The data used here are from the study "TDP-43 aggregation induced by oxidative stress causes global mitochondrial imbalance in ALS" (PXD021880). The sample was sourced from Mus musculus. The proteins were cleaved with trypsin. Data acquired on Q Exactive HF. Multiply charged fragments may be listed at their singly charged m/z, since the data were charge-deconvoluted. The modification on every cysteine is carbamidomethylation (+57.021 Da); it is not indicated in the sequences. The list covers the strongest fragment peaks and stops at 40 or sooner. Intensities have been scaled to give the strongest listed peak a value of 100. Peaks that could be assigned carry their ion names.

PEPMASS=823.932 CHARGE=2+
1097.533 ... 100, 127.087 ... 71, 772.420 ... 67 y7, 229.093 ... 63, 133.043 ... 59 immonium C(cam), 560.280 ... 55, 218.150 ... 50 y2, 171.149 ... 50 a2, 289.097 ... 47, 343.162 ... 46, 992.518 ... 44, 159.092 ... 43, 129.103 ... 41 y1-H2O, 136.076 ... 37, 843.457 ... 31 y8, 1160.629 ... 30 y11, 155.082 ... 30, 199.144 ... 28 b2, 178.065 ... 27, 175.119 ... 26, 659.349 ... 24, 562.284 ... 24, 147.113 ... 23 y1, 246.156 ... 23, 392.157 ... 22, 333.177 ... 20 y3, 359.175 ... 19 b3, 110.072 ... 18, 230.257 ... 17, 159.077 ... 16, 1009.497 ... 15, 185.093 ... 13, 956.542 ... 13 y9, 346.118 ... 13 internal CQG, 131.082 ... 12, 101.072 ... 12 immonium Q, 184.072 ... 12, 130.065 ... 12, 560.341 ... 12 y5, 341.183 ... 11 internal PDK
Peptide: VVCQGFLAPDKVDAK
Confidence: 0.99
Modified residues: only the fixed ones
Chemical formula: C73H119N19O22S
Calculated mass: 1645.8498 Da
Matched intensity: 37%
Bond coverage: 10 of 14
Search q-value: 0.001
Taxon: Mus musculus
Specificity: one end was not made by the enzyme
Residues whose order the peaks leave open: G5-F6, P9-D10, K11-V12